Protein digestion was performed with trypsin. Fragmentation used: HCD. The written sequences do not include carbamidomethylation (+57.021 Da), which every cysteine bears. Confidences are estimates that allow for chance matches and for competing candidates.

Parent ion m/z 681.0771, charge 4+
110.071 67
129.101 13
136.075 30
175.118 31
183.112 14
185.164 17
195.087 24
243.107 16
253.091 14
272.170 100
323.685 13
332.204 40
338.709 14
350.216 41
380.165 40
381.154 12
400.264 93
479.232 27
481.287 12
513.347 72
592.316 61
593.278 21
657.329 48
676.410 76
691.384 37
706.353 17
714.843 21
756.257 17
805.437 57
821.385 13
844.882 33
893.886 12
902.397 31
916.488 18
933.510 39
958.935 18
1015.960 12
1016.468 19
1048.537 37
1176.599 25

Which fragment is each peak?
- 175.118: y1
- 272.170: y2
- 400.264: y3
- 513.347: y4
- 676.410: y5
- 338.709: y5++
- 933.510: y7
- 1048.537: y8
- 1176.599: y9
- 657.329: y10++
- 714.843: y11++
- 844.882: y13++
- 902.397: y14++
- 1015.960: y16++
- 350.216: b3
- 592.316: b6
- 691.384: b7
- 916.488: y7-NH3
- 893.886: y14-NH3++
- 332.204: b3-H2O
- 185.164: a2
- 195.087: internal-HG
- 243.107: internal-GGQ
- 253.091: internal-DH
- 380.165: internal-HGGQ
- 110.071: Imm-H
- 136.075: Imm-Y
- 1016.468: y16++ isotope

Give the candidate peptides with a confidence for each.
LVHGGQVNLDMEDHQDQEYIKPR - confident, 99%

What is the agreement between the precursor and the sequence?
Calculated m/z: 681.0817; error: -6.7 ppm.

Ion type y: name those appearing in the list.
y1, y2, y3, y4, y5, y7, y8, y9, y10, y11, y13, y14 and y16.